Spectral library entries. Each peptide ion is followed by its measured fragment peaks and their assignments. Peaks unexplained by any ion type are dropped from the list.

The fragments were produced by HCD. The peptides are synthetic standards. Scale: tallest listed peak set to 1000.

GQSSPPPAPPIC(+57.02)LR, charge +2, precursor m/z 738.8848
(141.1023 41) "internal-PA-CO",
(157.0974 53) "internal-SP-CO",
(167.1183 73) "internal-PP-CO",
(169.0609 91) "b2-NH3",
(169.0969 65) "internal-PA",
(175.1190 61) "y1",
(185.0926 37) "internal-SP",
(186.0874 237) "b2",
(195.1131 137) "internal-PP",
(216.0977 39) "internal-QS",
(255.1092 114) "b3-H2O",
(266.1501 115) "internal-PPA",
(273.1193 47) "b3",
(342.1388 47) "b4-H2O",
(363.2036 136) "internal-PPPA",
(448.2327 41) "y3",
(462.2603 100) "y8²⁺",
(510.7868 1000) "y9²⁺",
(559.3131 222) "y10²⁺",
(658.3713 135) "y5",
(755.4235 680) "y6",
(826.4614 130) "y7",
(923.5135 781) "y8",
(1003.5430 68) "y9-NH3",
(1020.5660 660) "y9",
(1100.5844 37) "y10-NH3",
(1117.6196 472) "y10",
(1291.6858 68) "y12"
Confidence: secure